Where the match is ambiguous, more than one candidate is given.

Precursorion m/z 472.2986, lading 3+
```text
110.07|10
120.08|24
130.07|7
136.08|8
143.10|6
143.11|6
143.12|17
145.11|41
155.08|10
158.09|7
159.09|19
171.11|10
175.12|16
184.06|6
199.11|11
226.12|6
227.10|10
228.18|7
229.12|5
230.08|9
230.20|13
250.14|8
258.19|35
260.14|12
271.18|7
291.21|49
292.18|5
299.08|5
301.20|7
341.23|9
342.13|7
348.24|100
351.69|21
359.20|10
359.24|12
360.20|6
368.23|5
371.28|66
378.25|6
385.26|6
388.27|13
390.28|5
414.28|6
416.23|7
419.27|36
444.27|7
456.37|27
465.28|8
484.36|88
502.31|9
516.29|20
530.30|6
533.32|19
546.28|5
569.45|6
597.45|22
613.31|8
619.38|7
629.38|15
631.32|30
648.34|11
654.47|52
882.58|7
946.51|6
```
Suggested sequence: [iTRAQ4plex]-ILLLGLDNAGK[iTRAQ4plex] 50%; [iTRAQ4plex]-ILILGLDNAGK[iTRAQ4plex] 50%
Explained peaks for the leading candidate:
int(LG-CO) 143.12
tag ion 145.11
int(LG) 171.11
int(LD) 229.12
int(DN) 230.08
a1 230.20
b1 258.19
y1 291.21
y2 348.24
b2 371.28
y3 419.27
a3 456.37
b3 484.36
y4-NH3 516.29
y4 533.32
a4 569.45
b4 597.45
y5-NH3 631.32
y5 648.34
b5 654.47
b7 882.58

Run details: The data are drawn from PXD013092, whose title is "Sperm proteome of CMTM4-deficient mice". Source organism: Mus musculus. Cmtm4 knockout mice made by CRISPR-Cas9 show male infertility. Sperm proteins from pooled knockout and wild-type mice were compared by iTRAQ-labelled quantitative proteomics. Experimental condition: material: sperm; itraq mix: Cmtm4 knockout and wild type. Digestion: trypsin. The experiment used Q Exactive as its mass spectrometer.